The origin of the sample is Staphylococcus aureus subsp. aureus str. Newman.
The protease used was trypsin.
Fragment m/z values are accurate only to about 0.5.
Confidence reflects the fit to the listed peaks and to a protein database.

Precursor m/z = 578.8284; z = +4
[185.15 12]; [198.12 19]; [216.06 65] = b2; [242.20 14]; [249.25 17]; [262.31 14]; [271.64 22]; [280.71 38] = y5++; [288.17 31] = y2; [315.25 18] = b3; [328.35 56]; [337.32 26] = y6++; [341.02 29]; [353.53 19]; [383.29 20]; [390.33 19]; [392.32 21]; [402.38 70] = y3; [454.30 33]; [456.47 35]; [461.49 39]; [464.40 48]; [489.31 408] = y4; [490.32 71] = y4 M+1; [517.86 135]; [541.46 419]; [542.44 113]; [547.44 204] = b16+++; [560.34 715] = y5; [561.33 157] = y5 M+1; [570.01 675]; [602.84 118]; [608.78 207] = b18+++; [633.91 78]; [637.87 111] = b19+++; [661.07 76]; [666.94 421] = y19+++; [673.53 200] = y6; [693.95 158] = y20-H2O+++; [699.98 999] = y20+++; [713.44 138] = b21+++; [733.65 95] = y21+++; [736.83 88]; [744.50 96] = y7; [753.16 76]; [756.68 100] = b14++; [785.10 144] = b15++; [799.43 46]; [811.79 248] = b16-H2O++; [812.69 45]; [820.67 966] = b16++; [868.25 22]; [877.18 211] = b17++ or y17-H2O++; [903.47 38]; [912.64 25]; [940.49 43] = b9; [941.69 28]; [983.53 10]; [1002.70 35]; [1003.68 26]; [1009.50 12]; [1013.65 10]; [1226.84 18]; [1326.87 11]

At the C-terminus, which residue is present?
It is arginine (R).

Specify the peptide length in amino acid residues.
A total of 22 residues.

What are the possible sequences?
NTVVKVEGISKEQVGALASNIR
Conf.: near certain, 99%

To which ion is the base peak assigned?
What appears at m/z 699.98 is y20+++, namely the last 20 residues (VVKVEGISKEQVGALASNIR), charge 3+.

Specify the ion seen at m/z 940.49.
That peak, m/z 940.49, is b9: the first 9 residues (NTVVKVEGI), charge 1+.

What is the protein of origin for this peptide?
Large ribosomal subunit protein uL6 (rplF, A6QJ77), residues 128 to 149.